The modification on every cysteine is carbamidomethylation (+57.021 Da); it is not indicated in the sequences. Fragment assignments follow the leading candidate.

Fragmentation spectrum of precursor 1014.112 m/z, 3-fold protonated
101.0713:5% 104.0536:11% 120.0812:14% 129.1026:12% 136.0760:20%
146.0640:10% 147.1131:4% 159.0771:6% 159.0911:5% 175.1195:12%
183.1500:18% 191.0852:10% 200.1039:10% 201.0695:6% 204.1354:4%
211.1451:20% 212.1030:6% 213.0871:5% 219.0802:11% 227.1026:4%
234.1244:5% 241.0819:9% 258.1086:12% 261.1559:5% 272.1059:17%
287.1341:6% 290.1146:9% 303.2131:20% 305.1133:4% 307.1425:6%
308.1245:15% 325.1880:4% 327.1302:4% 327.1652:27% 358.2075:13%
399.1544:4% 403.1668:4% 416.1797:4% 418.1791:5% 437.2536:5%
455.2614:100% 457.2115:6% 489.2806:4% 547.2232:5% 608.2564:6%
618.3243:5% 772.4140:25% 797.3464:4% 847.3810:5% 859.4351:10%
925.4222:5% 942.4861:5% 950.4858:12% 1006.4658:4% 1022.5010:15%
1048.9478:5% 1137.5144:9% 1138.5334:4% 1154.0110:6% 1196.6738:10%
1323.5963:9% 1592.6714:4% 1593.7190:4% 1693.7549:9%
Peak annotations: {"immonium Q": 101.0713, "immonium M": 104.0536, "y1-H2O": 129.1026, "immonium Y": 136.0760, "y1": 147.1131, "immonium W": 159.0911, "a2": 191.0852, "b2-H2O": 201.0695, "b2": 219.0802, "b3-H2O": 272.1059, "int SAQ": 287.1341, "b3": 290.1146, "y2": 303.2131, "int GPDG": 327.1302, "int PDGE": 399.1544, "int MN(deam)GV": 403.1668, "int SAQE": 416.1797, "b4": 418.1791, "int PIMN(deam)": 457.2115, "y4": 489.2806, "b5": 547.2232, "y6": 772.4140, "y15++": 847.3810, "y7": 859.4351, "y17++": 925.4222, "y8": 1022.5010, "y9": 1137.5144, "y11": 1323.5963, "y14": 1592.6714, "y15": 1693.7549}
Best hit: MSAQESTPIMN(deam)GVTGPDGEDYSPWADRK
Estimated confidence: secure
Elemental formula: C128H194N34O48S2
Protein: BAR/IMD domain-containing adapter protein 2 (BAIAP2, Q9UQB8)
Protein positions: 290-317
Measured neutral mass: 3039.314 Da
Residues whose order the peaks leave open: M1-S2, S6-N11, G12-V13, G15-D17, G18-E19, P23-W24, A25-D26

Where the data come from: Sample organism: Homo sapiens. Sample conditions: material: primary fibroblasts; treatment: untreated control; extract: nuclear protein fraction; method: LC-MS/MS Q Exactive, data-dependent, label-free. Digested with trypsin. Acquired with HCD fragmentation.